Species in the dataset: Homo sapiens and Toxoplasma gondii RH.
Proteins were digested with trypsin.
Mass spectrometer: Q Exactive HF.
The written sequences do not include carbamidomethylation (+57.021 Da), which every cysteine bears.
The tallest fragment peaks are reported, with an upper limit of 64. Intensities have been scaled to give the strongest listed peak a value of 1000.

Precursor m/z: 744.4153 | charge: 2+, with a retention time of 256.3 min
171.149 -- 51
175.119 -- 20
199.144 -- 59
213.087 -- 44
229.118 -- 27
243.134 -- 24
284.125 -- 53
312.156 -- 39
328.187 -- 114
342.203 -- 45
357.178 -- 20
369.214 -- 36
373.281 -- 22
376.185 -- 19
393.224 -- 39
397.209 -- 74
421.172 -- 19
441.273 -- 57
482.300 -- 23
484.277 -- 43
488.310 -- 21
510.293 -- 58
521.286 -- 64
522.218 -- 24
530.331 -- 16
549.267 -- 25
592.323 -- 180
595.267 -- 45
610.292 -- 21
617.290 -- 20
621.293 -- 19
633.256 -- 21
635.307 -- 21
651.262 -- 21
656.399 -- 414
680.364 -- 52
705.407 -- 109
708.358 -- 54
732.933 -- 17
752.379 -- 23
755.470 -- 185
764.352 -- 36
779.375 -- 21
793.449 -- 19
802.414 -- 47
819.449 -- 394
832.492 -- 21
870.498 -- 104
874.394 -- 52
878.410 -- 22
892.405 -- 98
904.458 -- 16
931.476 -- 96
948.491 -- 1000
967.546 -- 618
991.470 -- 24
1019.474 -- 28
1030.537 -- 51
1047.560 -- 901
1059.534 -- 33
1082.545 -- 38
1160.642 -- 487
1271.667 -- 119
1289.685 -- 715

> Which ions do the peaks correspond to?
y1 +R 175.119
y3 +AF 393.224
y4 +Q 521.286
y5 +A 592.323
y6 +L 705.407
y7 +N 819.449
y8 +E 948.491
y9 +V 1047.560
y10 +L 1160.642
y11 +E 1289.685
b2 +VV 199.144
b3 +E 328.187
b4 +L 441.273
b9 967.546
y7-NH3 802.414
y8-NH3 931.476
y9-NH3 1030.537
y11-H2O 1271.667
a2 171.149
internal VE 229.118
internal EL 243.134
internal VEL 342.203
internal ENL 357.178

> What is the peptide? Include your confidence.
VVELVENLAQAFR
Certainty: secure
Other possibilities: -
Likely also present: GAIETYQEVASLPDVPADLLK (3+), giving y3 373.281, y4 488.310, b6 635.307, y6 656.399, y7 755.470, y8 870.498, b8 892.405, b9 991.470